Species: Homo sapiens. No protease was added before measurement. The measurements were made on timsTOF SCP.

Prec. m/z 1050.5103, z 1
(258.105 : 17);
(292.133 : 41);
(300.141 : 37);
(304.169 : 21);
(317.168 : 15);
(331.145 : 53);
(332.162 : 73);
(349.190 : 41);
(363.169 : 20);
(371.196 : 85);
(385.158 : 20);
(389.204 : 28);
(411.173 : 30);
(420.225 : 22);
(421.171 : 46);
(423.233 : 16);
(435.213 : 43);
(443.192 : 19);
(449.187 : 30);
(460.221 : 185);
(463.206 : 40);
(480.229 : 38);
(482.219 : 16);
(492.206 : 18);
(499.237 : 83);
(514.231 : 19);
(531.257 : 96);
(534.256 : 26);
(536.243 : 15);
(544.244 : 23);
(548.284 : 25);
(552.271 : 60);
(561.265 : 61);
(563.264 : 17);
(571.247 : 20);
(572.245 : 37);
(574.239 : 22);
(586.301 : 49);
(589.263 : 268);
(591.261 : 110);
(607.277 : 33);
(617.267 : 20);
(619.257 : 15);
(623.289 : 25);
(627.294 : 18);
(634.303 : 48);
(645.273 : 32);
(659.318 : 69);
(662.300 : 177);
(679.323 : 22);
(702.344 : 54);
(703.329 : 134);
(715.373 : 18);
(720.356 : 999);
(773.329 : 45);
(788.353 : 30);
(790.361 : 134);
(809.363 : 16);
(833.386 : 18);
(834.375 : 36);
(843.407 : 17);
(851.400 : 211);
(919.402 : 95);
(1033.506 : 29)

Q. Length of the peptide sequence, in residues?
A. 9 amino acid residues.

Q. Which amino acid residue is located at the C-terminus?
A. Leucine or isoleucine (L/I)

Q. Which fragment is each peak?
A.
m/z 389.204: y(3)+ +QEL
m/z 552.271: y(4)+ +Y
m/z 720.356: y(6)+ +PA
m/z 851.400: y(7)+ +M
m/z 331.145: b(3)+ +AQM
m/z 499.237: b(5)+ +PA
m/z 662.300: b(6)+ +Y
m/z 790.361: b(7)+ +Q
m/z 919.402: b(8)+ +E
m/z 371.196: y(3)-H2O+
m/z 534.256: y(4)-H2O+
m/z 702.344: y(6)-H2O+
m/z 703.329: y(6)-NH3+
m/z 833.386: y(7)-H2O+
m/z 834.375: y(7)-NH3+
m/z 411.173: b(4)-NH3+
m/z 645.273: b(6)-NH3+
m/z 773.329: b(7)-NH3+
m/z 634.303: a(6)+
m/z 258.105: int(QE)
m/z 292.133: int(YQ)
m/z 300.141: int(MPA)
m/z 332.162: int(PAY)
m/z 363.169: int(AYQ)
m/z 421.171: int(YQE)
m/z 460.221: int(PAYQ)
m/z 463.206: int(MPAY)
m/z 492.206: int(AYQE)
m/z 589.263: int(PAYQE)

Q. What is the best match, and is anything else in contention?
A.
- AQMPAYQEL (confidence 0.99)

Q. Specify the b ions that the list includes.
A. b3, b5, b6, b7 and b8.